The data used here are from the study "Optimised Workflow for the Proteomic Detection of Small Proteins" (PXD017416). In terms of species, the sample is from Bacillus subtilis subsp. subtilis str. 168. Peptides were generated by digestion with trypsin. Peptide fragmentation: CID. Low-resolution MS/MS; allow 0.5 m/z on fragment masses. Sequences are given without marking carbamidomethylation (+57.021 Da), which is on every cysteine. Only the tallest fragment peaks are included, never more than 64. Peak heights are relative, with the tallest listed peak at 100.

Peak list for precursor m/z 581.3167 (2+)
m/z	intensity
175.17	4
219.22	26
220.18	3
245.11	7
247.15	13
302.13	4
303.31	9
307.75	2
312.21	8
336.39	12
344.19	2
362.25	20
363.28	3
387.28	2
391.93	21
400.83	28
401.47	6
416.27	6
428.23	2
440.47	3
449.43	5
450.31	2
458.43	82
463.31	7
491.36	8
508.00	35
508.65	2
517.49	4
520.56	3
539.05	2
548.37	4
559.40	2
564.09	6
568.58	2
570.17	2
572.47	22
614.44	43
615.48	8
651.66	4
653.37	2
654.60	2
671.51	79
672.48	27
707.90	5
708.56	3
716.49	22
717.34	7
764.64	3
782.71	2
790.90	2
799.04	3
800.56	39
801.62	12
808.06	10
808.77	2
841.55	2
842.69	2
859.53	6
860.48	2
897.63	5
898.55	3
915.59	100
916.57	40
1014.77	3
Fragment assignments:
ion	m/z
y1 +R	175.17
y2 +K	303.31
y3 +L	416.27
y4 +T	517.49
y5 +P	614.44
y6 +G	671.51
y6++	336.39
y7 +E	800.56
y7++	400.83
y8 +D	915.59
y8++	458.43
y9 +V	1014.77
y9++	508.00
b2 +FV	247.15
b3 +D	362.25
b4 +E	491.36
b5 +G	548.37
b8 +PTL	859.53
y7-H2O++	391.93
y8-H2O	897.63
b8-H2O	841.55
a2	219.22
a4	463.31
precursor-H2O++	572.47
b3 13C	363.28
y5 13C	615.48
y6 13C	672.48
y7 13C	801.62
b8 13C	860.48
y8 13C	916.57
Possible peptides:
#1 FVDEGPTLKR - 99%
Modifications: none
Elemental formula: C52H84N14O16
Theoretical neutral mass: 1160.6190 Da
Error: -0.1 ppm
Matched intensity: 83%
Bonds covered: 9 of 9
Protein: Large ribosomal subunit protein uL22 (rplV, P42060)
Residues: 75-84